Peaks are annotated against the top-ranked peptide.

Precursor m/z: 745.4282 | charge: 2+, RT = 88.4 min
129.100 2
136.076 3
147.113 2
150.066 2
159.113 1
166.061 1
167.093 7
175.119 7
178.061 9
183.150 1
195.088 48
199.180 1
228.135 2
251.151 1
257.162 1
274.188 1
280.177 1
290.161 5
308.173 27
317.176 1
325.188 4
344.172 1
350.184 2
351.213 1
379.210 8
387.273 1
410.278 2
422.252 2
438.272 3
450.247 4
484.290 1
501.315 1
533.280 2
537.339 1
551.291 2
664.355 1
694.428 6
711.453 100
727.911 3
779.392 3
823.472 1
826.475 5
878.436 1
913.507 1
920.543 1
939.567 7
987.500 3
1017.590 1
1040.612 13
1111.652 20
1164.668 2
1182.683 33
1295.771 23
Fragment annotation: y1+ +R = 175.119, y2+ +V = 274.188, y3+ +I = 387.273, y4+ +N = 501.315, y6+ +PL = 711.453, y7+ +D = 826.475, y8+ +L = 939.567, y9+ +T = 1040.612, y10+ +A = 1111.652, y11+ +A = 1182.683, y12+ +L = 1295.771, b2+ +GH = 195.088, b3+ +L = 308.173, b4+ +A = 379.210, b5+ +A = 450.247, b6+ +T = 551.291, y2-NH3+ = 257.162, y4-NH3+ = 484.290, y6-NH3+ = 694.428, y11-H2O+ = 1164.668, b3-H2O+ = 290.161, b6-H2O+ = 533.280, a2+ = 167.093, a3+ = 280.177, a4+ = 351.213, a5+ = 422.252, LN internal = 228.135, HL internal = 251.151, PLN internal = 325.188, PLNI internal = 438.272, PLNIV internal = 537.339
Sequence: GHLAATLDPLNIVR, almost certain, 99%
Explained intensity: 88%
From protein: 2-oxoglutarate dehydrogenase, mitochondrial (g.20848, A0A1B6EUW2)
Stretches of unproven order: G1-H2, P9-L10

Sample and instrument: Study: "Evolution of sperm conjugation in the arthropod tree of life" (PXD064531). Sample details: organism: Cuerna striata; material: spermatostyles (pooled from several males); extract: SDS-PAGE gel slice, in-gel tryptic digest; fraction: gel slice 2. The sample was digested using trypsin. Spectra were acquired on Orbitrap Fusion Lumos.